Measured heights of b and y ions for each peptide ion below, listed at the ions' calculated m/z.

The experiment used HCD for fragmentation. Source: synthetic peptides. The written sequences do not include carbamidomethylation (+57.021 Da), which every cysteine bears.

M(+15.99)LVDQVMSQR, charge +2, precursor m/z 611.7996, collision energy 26
175.119 | 100 "y1"; 261.127 | 579 "b2"
303.178 | 50 "y2"; 360.195 | 589 "b3"
390.210 | 300 "y3"; 475.222 | 80 "b4"
481.740 | 30 "y8++"; 521.250 | 450 "y4"
603.281 | 280 "b5"; 620.318 | 240 "y5"
702.349 | 110 "b6"; 748.377 | 250 "y6"
833.390 | 60 "b7"; 863.404 | 999 "y7"
962.472 | 869 "y8"; 1075.556 | 50 "y9"

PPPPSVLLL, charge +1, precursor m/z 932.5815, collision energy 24
195.113 | 20 "b2"; 476.250 | 20 "b5"
575.319 | 90 "b6"; 641.423 | 10 "y6"
688.403 | 130 "b7"; 738.476 | 999 "y7"
801.487 | 220 "b8"; 835.529 | 320 "y8"

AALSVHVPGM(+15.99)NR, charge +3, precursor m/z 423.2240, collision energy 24
143.081 | 260 "b2"; 175.119 | 10 "y1"
256.166 | 30 "b3"; 290.166 | 20 "b6++"
295.639 | 120 "y5++"; 413.703 | 230 "y7++"
463.237 | 80 "y8++"; 493.219 | 30 "y4"
506.753 | 450 "y9++"; 563.295 | 969 "y10++"
579.325 | 60 "b6"; 590.271 | 999 "y5"
598.814 | 360 "y11++"; 678.393 | 10 "b7"
689.340 | 180 "y6"; 826.399 | 70 "y7"

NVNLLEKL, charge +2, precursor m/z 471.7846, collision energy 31
132.102 | 140 "y1"; 214.119 | 679 "b2"
260.197 | 719 "y2"; 328.162 | 210 "b3"
389.239 | 430 "y3"; 441.246 | 120 "b4"
502.324 | 400 "y4"; 615.408 | 210 "y5"
683.372 | 60 "b6"; 729.451 | 999 "y6"
828.519 | 70 "y7"

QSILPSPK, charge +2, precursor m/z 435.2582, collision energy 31
147.113 | 110 "y1"; 214.629 | 20 "y4++"
216.098 | 70 "b2"; 244.166 | 999 "y2"
271.171 | 30 "y5++"; 329.182 | 30 "b3"
331.198 | 210 "y3"; 428.250 | 959 "y4"
541.334 | 380 "y5"; 654.419 | 190 "y6"
723.404 | 30 "b7"; 741.451 | 130 "y7"

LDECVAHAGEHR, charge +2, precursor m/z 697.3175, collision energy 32
175.119 | 290 "y1"; 229.118 | 190 "b2"
312.178 | 500 "y2"; 353.673 | 140 "y6++"
358.161 | 190 "b3"; 389.191 | 60 "y7++"
438.725 | 110 "y8++"; 441.220 | 60 "y3"
498.242 | 410 "y4"; 518.192 | 220 "b4"
518.741 | 220 "y9++"; 569.279 | 609 "y5"
583.262 | 519 "y10++"; 617.260 | 90 "b5"
640.775 | 240 "y11++"; 688.297 | 280 "b6"
706.338 | 809 "y6"; 777.375 | 999 "y7"
825.356 | 180 "b7"; 876.443 | 410 "y8"
896.393 | 130 "b8"; 1036.474 | 180 "y9"
1082.457 | 90 "b10"; 1165.517 | 80 "y10"

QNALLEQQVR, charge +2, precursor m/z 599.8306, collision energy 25
175.119 | 130 "y1"; 243.109 | 220 "b2"
274.187 | 80 "y2"; 314.146 | 290 "b3"
386.719 | 50 "y6++"; 402.246 | 120 "y3"
427.230 | 140 "b4"; 443.261 | 80 "y7++"
478.780 | 40 "y8++"; 530.305 | 380 "y4"
535.801 | 10 "y9++"; 540.314 | 50 "b5"
659.347 | 999 "y5"; 669.357 | 20 "b6"
772.431 | 989 "y6"; 885.515 | 370 "y7"
956.552 | 330 "y8"; 1024.542 | 10 "b9"
1070.595 | 60 "y9"

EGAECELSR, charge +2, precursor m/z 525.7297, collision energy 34
175.119 | 170 "y1"; 187.071 | 150 "b2"
258.108 | 70 "b3"; 262.151 | 500 "y2"
332.658 | 100 "y5++"; 375.235 | 450 "y3"
387.151 | 10 "b4"; 397.179 | 10 "y6++"
504.278 | 559 "y4"; 664.308 | 999 "y5"
793.351 | 360 "y6"; 864.388 | 130 "y7"
921.409 | 110 "y8"

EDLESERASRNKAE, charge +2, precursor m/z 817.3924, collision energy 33
245.077 | 50 "b2"; 347.193 | 10 "y3"
358.161 | 20 "b3"; 461.235 | 20 "y4"
466.257 | 120 "y8++"; 487.203 | 10 "b4"
530.778 | 10 "y9++"; 574.294 | 170 "y10++"
587.278 | 30 "b10++"; 638.816 | 20 "y11++"
644.300 | 30 "b11++"; 695.358 | 999 "y12++"
704.369 | 20 "y6"; 708.347 | 100 "b12++"
743.866 | 120 "b13++"; 752.871 | 320 "y13++"
775.406 | 60 "y7"; 859.379 | 20 "b7"
1173.549 | 10 "b10"